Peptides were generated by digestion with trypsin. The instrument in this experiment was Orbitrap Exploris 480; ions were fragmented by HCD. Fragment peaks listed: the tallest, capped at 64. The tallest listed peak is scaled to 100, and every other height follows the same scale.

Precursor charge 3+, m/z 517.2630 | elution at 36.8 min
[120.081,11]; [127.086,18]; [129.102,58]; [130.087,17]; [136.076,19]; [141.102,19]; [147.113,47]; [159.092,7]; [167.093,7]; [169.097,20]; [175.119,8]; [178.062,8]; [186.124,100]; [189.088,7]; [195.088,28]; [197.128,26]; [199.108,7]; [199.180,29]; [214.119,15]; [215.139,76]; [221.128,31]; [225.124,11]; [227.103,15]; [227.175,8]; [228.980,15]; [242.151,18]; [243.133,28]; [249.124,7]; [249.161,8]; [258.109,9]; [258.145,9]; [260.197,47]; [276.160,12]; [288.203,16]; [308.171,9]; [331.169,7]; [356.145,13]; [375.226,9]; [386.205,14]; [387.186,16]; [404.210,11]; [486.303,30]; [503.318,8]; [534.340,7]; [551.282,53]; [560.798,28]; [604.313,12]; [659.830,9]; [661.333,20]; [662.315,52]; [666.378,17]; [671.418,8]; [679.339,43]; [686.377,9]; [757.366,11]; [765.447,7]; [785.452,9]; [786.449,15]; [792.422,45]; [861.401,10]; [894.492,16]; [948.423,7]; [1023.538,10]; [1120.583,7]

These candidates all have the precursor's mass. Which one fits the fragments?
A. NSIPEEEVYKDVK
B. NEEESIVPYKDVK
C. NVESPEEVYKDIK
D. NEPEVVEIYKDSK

(C)

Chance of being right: 99%
Fragment matches:
147.11,y1
260.20,y2
375.23,y3
503.32,y4
666.38,y5
765.45,y6
894.49,y7
1023.54,y8
1120.58,y9
560.80,y9++
604.31,y10++
214.12,b2
129.10,y1-H2O
130.09,y1-NH3
659.83,y11-H2O++
186.12,a2
356.15,internal PEE
136.08,imm(Y)